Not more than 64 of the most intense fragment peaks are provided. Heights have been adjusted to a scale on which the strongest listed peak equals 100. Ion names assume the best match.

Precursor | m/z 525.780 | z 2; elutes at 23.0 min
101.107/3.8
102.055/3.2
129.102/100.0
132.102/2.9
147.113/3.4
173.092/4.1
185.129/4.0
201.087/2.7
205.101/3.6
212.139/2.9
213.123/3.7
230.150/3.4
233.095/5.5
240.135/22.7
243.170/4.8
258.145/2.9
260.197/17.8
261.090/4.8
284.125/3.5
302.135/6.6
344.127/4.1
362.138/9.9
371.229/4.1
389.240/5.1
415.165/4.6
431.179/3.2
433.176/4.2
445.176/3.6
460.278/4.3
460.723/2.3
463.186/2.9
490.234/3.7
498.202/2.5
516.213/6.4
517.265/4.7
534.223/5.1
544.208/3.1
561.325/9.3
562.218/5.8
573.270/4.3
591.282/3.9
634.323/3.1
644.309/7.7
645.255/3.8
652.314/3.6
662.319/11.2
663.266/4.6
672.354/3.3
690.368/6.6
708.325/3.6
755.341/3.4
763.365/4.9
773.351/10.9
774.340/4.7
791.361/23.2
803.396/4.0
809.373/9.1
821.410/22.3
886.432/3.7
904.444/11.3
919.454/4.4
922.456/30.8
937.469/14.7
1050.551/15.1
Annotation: [(132.102, "y1"), (260.197, "y2"), (389.240, "y3"), (460.278, "y4"), (561.325, "y5"), (690.368, "y6"), (821.410, "y7"), (922.456, "y8"), (230.150, "b2"), (490.234, "b4"), (591.282, "b5"), (662.319, "b6"), (791.361, "b7"), (919.454, "b8"), (243.170, "y2-NH3"), (371.229, "y3-H2O"), (672.354, "y6-H2O"), (803.396, "y7-H2O"), (904.444, "y8-H2O"), (212.139, "b2-H2O"), (213.123, "b2-NH3"), (573.270, "b5-H2O"), (644.309, "b6-H2O"), (773.351, "b7-H2O"), (774.340, "b7-NH3"), (101.107, "a1"), (634.323, "a6"), (763.365, "a7"), (517.265, "prec-NH3²⁺"), (1050.551, "prec"), (173.092, "int. TA"), (201.087, "int. AE"), (205.101, "int. TM-CO"), (233.095, "int. TM"), (240.135, "int. EK-H2O"), (258.145, "int. EK"), (261.090, "int. ME"), (284.125, "int. ETA-H2O"), (302.135, "int. ETA"), (344.127, "int. TME-H2O"), (362.138, "int. TME"), (431.179, "int. ETAE"), (433.176, "int. META"), (463.186, "int. TMET"), (102.055, "immonium E")]
Peptide matches:
1. KTMETAEKL (prob. 99%)
Chemical formula: C44H79N11O16S
Monoisotopic mass: 1049.5427 Da
Intensity explained: 63%
Bond coverage: 8 of 8
Protein: SURP and G-patch domain-containing protein 2 (SUGP2, Q8IX01)
Taxon: Homo sapiens
Residues whose order the peaks leave open: none

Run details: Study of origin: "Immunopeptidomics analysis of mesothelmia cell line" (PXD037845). The sample is from Homo sapiens. Digestion protocol: none (no protease). Spectra from Orbitrap Fusion.